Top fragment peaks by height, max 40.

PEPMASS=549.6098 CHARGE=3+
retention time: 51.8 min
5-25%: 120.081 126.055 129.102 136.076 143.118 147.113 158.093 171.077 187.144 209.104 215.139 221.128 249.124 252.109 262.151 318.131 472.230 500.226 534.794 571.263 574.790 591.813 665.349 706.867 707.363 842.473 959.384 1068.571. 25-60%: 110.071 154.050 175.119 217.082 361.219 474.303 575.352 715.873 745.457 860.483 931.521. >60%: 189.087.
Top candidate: SETFNHAN(+0.98)GLTLVSR
Estimated confidence: 0.99
Modifications: deamidation on N8 | Formula: C70H111N21O25 | Monoisotopic mass: 1645.8060 Da | Mass error: +1.0 ppm | Matched intensity: 84% | Cleavages seen: 13 of 14 | Precursor neutral mass: 1645.808 Da
Ion assignments: 175.119 = y1, 262.151 = y2, 361.219 = y3, 474.303 = y4, 575.352 = y5, 745.457 = y7, 860.483 = y8, 931.521 = y9, 1068.571 = y10, 534.794 = y10²⁺, 591.813 = y11²⁺, 665.349 = y12²⁺, 715.873 = y13²⁺, 217.082 = b2, 318.131 = b3, 959.384 = b9, 158.093 = y1-NH3, 842.473 = y8-H2O, 706.867 = y13-H2O²⁺, 707.363 = y13-NH3²⁺, 189.087 = a2, 187.144 = internal LT-CO, 209.104 = internal HA, 215.139 = internal LT, 221.128 = internal TF-CO, 249.124 = internal TF, 252.109 = internal NH, 500.226 = internal TFNH, 110.071 = imm. H, 120.081 = imm. F

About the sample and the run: The sample analysed here came from Homo sapiens. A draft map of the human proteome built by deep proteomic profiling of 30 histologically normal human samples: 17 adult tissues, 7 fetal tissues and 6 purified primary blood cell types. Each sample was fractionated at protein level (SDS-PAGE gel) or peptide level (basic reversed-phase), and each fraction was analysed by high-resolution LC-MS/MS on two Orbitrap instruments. Sample details: clinical group: histologically normal; time: adult; material: natural killer cells; extract: SDS-PAGE gel protein fractionation; method: gel fractionation, LTQ Orbitrap Elite; fraction: 24. The fragments were produced by HCD.